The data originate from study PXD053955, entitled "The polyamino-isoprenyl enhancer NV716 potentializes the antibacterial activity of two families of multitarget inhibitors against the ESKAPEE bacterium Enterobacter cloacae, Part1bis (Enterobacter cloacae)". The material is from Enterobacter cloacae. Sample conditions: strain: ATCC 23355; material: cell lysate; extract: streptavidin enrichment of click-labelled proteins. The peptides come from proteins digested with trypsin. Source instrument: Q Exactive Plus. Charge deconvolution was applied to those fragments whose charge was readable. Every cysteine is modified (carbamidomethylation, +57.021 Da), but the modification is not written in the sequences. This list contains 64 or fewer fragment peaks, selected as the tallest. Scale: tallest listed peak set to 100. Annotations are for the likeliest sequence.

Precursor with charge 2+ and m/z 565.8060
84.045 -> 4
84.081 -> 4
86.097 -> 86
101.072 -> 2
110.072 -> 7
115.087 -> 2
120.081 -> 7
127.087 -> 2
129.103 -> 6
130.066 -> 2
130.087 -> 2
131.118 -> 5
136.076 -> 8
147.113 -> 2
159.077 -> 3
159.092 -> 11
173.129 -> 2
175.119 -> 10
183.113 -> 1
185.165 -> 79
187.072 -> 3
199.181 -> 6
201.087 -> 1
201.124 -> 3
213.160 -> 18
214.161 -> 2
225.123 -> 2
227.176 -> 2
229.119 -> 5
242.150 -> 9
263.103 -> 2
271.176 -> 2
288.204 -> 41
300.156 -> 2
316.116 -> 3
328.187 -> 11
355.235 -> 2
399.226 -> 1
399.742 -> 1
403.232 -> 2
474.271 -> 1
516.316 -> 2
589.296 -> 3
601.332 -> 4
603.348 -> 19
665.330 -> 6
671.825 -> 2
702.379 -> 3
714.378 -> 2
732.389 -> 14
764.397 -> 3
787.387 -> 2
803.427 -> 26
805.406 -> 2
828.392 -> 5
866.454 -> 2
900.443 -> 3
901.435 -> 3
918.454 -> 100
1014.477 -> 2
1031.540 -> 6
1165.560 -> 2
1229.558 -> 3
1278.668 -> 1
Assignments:
- 175.12: y1
- 288.20: y2
- 403.23: y3
- 516.32: y4
- 603.35: y5
- 732.39: y6
- 803.43: y7
- 918.45: y8
- 1031.54: y9
- 213.16: b2
- 328.19: b3
- 399.23: b4
- 271.18: y2-NH3
- 714.38: y6-H2O
- 900.44: y8-H2O
- 901.44: y8-NH3
- 185.17: a2
- 159.08: int. DA-CO
- 173.13: int. SL-CO
- 183.11: int. SL-H2O
- 187.07: int. DA
- 201.09: int. AE
- 201.12: int. SL
- 229.12: int. ID
- 300.16: int. IDA
- 316.12: int. DAE
- 84.05: Imm-E-H2O
- 86.10: Imm-L/I
ID: VIDAESLDLR
Reliability: secure
Precursor mass error: -0.4 ppm
Share of listed intensity explained: 78%
Cleavages seen: 9 of 9
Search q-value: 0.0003
Taxon: Enterobacter cloacae
Precursor neutral mass: 1129.597 Da